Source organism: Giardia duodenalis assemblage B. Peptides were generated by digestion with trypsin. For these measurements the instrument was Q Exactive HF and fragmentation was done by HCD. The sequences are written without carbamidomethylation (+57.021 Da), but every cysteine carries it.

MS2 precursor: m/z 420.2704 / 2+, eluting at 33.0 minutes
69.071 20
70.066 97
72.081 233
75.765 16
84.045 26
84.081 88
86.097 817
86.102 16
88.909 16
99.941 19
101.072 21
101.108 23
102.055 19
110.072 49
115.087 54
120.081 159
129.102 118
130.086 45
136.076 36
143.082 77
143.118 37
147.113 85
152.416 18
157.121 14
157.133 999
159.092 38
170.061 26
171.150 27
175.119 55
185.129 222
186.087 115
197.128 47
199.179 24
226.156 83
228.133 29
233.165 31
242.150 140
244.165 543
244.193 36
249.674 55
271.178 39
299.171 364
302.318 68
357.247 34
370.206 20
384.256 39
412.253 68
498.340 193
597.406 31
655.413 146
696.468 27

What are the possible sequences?
AIANLIPK
Confidence: high
Not ruled out: none

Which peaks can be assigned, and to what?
[(70.07, "immonium P"), (84.08, "immonium K-NH3"), (86.10, "immonium L/I"), (101.11, "immonium K"), (129.10, "y1-H2O"), (130.09, "y1-NH3"), (147.11, "y1"), (157.13, "a2"), (185.13, "b2"), (186.09, "int(AN)"), (226.16, "y2-H2O"), (228.13, "int(NL)"), (244.17, "y2"), (299.17, "int(IAN)"), (357.25, "y3"), (370.21, "b4"), (412.25, "int(IANL)"), (655.41, "y6")]

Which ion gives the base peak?
m/z 157.133 = a2; the first 2 residues (AI), charge 1+, minus CO.

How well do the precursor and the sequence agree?
Since the calculated m/z is 420.2711, the error works out to -1.7 ppm.